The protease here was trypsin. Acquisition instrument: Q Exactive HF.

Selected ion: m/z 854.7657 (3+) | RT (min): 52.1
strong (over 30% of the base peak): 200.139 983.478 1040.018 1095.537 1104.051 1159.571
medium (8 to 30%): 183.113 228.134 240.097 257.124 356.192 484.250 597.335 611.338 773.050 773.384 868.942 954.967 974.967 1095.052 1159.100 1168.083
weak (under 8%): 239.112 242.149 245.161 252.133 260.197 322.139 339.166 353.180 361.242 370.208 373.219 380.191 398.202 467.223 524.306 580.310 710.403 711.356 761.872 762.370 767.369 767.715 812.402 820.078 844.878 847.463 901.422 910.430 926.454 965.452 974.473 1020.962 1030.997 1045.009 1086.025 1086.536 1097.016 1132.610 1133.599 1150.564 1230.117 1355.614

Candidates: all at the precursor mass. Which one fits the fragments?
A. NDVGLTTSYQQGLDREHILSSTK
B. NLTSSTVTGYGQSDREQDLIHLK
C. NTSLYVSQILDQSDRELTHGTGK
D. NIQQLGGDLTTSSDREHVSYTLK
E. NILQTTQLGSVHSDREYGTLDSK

Choice D (NIQQLGGDLTTSSDREHVSYTLK). The number of matched b and y ions is 0 for A, 3 for B, 0 for C, 21 for D and 2 for E.

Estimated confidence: 99%
Labelled peaks:
200.139 → a(2)
228.134 → b(2)
242.149 → int. IQ
257.124 → int. QQ
260.197 → y(2)
339.166 → b(3)-NH3
356.192 → b(3)
361.242 → y(3)
370.208 → int. IQQ
467.223 → b(4)-NH3
484.250 → b(4)
524.306 → y(4)
580.310 → b(5)-NH3
597.335 → b(5)
611.338 → y(5)
710.403 → y(6)
711.356 → y(12)++
761.872 → y(13)++
762.370 → y(13)++ 13C
812.402 → y(14)++
847.463 → y(7)
868.942 → y(15)++
926.454 → y(16)++
954.967 → y(17)++
974.473 → y(18)-H2O++
974.967 → y(18)-NH3++
983.478 → y(18)++
1040.018 → y(19)++
1095.052 → y(20)-H2O++
1095.537 → y(20)-NH3++
1104.051 → y(20)++
1132.610 → y(9)
1159.571 → y(21)-NH3++
1168.083 → y(21)++